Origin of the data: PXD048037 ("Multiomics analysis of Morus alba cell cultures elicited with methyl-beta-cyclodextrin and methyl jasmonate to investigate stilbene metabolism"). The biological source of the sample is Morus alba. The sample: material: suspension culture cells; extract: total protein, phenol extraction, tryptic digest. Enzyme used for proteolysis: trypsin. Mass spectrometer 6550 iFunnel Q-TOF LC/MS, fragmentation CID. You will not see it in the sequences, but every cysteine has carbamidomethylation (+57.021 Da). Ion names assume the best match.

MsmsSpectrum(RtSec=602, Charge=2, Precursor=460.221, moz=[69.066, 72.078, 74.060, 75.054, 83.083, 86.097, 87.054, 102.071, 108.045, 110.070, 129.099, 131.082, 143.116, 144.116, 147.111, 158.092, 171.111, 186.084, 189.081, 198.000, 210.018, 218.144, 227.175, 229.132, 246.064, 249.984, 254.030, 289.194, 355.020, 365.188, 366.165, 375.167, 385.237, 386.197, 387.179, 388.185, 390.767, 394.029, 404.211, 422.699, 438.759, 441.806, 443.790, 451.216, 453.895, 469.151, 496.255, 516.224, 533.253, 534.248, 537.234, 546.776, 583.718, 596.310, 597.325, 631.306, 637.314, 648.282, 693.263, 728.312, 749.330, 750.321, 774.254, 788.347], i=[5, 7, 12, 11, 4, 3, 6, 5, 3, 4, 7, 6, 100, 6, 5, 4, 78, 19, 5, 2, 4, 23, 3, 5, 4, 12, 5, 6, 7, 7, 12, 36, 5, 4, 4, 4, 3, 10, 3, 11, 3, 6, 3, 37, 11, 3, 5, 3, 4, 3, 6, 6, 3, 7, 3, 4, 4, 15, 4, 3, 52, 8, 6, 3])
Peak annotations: y1 at 147.11, y4 at 404.21, y5 at 533.25, y6 at 648.28, y7 at 749.33, y7^2+ at 375.17, b2 at 171.11, b4 at 387.18, b5 at 516.22, y4-18 at 386.20, y7-18^2+ at 366.17, y8-18^2+ at 422.70, a2 at 143.12, precursor-18^2+ at 451.22, immonium T at 74.06, immonium L/I at 86.10
Top hit: GITDEDAAK (prob. 0.98)
Modified residues: none; Elemental formula: C37H62N10O17; Share of listed intensity explained: 57%; Bond coverage: 5 of 8; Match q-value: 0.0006; Source protein: Succinate--CoA ligase [ADP-forming] subunit beta, mitochondrial (L484_005931, W9R0G6); Protein positions: 189-197